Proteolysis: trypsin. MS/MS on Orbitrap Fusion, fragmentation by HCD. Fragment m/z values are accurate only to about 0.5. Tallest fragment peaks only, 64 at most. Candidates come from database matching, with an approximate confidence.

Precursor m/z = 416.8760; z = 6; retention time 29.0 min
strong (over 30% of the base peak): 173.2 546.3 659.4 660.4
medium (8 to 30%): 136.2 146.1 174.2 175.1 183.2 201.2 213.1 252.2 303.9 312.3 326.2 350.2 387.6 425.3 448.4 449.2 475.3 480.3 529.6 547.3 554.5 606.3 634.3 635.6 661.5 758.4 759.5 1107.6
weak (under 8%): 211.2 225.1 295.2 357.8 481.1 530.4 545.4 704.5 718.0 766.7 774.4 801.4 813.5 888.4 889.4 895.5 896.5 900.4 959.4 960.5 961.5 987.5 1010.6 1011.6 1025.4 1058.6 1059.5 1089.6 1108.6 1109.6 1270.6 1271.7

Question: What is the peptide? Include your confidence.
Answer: MSIASSHGGHPLDVPDHVIAYHR (near certain)

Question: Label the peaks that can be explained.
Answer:
imm(Y) 136.2
y1 175.1
b2-18 201.2
y2-17 295.2
y2 312.3
b7(2+) 357.8
y7(2+) 448.4
y3 475.3
y4 546.3
y4 iso1 547.3
y9(2+) 554.5
y5 659.4
y5 iso1 660.4
y12(2+) 718.0
y6 758.4
y6 iso1 759.5
y13(2+) 766.7
b16(2+) 801.4
y7 895.5
y7 iso1 896.5
y8 1010.6
y8 iso1 1011.6
y9 1107.6
y9 iso1 1108.6

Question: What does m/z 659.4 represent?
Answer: m/z 659.4 is y5: the last 5 residues (IAYHR), charge 1+.

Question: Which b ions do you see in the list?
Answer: b7 and b16.